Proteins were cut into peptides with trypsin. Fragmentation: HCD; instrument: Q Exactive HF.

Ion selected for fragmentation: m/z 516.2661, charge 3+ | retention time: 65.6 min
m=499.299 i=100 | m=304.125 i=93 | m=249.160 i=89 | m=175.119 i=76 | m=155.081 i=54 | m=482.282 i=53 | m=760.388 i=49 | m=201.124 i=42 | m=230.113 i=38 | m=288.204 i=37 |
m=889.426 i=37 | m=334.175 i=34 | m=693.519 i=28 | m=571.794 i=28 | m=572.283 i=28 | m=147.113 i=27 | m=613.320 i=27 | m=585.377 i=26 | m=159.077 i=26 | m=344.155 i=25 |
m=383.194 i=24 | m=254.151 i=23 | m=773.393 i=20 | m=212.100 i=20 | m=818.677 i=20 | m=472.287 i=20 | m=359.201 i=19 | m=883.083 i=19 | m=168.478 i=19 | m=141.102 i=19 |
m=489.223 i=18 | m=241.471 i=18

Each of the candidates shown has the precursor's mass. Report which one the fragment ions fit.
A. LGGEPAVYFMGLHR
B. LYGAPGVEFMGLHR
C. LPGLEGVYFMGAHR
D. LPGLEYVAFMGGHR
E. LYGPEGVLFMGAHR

B; LYGAPGVEFMGLHR.

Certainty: near certain, 99%
Labelled peaks:
175.119	y1
482.282	y4
613.320	y5
760.388	y6
889.426	y7
571.794	y10 2+
334.175	b3
249.160	a2
254.151	internal PGV
383.194	internal PGVE